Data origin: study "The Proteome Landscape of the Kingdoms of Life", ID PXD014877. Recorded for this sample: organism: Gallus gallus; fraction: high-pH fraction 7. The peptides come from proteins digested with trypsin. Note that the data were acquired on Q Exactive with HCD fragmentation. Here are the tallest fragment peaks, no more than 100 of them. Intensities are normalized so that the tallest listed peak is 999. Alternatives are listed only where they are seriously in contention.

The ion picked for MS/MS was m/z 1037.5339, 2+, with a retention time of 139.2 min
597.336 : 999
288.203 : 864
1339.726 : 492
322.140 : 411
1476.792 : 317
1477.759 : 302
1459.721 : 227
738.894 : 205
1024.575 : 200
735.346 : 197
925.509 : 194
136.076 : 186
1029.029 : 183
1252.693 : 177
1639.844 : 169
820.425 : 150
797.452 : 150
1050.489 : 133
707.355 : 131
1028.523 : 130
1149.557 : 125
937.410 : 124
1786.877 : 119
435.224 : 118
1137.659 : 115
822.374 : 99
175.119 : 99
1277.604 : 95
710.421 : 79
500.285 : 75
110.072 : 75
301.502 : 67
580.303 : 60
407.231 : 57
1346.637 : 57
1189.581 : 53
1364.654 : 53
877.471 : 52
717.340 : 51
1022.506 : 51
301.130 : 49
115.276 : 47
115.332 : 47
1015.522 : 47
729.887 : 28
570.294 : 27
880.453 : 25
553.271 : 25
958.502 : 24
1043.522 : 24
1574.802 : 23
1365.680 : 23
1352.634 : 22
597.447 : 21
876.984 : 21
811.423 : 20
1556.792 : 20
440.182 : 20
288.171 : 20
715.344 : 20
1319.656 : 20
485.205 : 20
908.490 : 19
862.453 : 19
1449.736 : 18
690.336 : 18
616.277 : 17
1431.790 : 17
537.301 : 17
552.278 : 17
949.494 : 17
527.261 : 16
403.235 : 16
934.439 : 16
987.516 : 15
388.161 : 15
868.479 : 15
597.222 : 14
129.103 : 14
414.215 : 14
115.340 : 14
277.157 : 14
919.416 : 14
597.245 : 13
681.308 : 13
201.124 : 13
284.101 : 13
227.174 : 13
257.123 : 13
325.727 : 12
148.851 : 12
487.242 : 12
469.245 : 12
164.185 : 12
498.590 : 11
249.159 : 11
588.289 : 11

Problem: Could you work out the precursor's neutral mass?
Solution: Result 2073.053 Da; calc: (m/z − 1.00728) × 2.

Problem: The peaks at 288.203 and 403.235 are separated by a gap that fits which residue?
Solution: The gap amounts to 115.032; the matching residue is aspartate (D) at residue mass 115.027.

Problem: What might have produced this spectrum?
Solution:
- TGYIYHSDIVQSLPPDLR | 0.99

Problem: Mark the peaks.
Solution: {"110.072": "imm(H)", "136.076": "imm(Y)", "175.119": "y1", "201.124": "internal-SL", "249.159": "internal-YI-28", "277.157": "internal-YI", "288.203": "y2", "301.130": "internal-YH", "322.140": "b3", "388.161": "internal-YHS", "403.235": "y3", "407.231": "a4", "414.215": "internal-IYH", "435.224": "b4", "500.285": "y4", "580.303": "y5-17", "597.336": "y5", "707.355": "a6", "710.421": "y6", "717.340": "b6-18", "729.887": "y13-18^2", "735.346": "b6", "738.894": "y13^2", "797.452": "y7", "811.423": "y14-18^2", "820.425": "y14^2", "822.374": "b7", "908.490": "y8-17", "925.509": "y8", "937.410": "b8", "949.494": "y16-18^2", "958.502": "y16^2", "1024.575": "y9", "1028.523": "precursor-18^2", "1029.029": "precursor-17^2", "1050.489": "b9", "1137.659": "y10", "1149.557": "b10", "1252.693": "y11", "1277.604": "b11", "1339.726": "y12", "1346.637": "b12-18", "1364.654": "b12", "1459.721": "b13-18", "1476.792": "y13", "1556.792": "b14-18", "1574.802": "b14", "1639.844": "y14", "1786.877": "b16"}

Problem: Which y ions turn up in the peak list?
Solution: y1, y2, y3, y4, y5, y6, y7, y8, y9, y10, y11, y12, y13, y14 and y16.

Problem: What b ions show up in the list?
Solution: b3, b4, b6, b7, b8, b9, b10, b11, b12, b14 and b16.

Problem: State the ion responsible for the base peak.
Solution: The peak at m/z 597.336 belongs to y5, i.e. the last 5 residues (PPDLR), charge 1+.